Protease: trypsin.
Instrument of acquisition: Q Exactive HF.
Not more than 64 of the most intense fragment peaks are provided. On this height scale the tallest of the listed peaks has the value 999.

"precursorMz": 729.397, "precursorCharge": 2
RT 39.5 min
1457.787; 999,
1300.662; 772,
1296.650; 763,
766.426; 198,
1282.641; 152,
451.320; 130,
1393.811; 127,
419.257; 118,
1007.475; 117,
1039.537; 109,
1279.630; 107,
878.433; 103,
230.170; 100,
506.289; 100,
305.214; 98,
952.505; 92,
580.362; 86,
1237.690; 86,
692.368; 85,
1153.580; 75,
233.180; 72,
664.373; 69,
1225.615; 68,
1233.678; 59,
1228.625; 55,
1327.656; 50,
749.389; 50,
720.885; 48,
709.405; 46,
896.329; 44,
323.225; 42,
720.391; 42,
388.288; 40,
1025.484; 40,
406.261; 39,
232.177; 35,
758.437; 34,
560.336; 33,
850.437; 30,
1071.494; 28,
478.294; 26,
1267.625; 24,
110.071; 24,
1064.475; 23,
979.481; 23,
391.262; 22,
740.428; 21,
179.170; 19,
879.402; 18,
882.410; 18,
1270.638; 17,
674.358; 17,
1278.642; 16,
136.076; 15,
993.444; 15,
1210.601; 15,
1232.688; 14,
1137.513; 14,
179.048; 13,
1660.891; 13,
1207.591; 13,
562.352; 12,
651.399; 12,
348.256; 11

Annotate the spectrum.
451.320 -> y1, 580.362 -> y2, 709.405 -> y3, 766.426 -> y4, 952.505 -> y5, 1039.537 -> y6, 419.257 -> b1, 506.289 -> b2, 692.368 -> b3, 749.389 -> b4, 878.433 -> b5, 1007.475 -> b6, 562.352 -> y2-18, 674.358 -> b3-18, 391.262 -> a1, 478.294 -> a2, 664.373 -> a3, 850.437 -> a5, 979.481 -> a6, 720.391 -> prec-18(2+), 720.885 -> prec-17(2+), 1457.787 -> prec, 305.214 -> whole tag

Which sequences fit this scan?
[+304.2071]-NSWGEEK[+304.2071] (prob. 0.99)

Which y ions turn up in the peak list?
y1, y2, y3, y4, y5 and y6.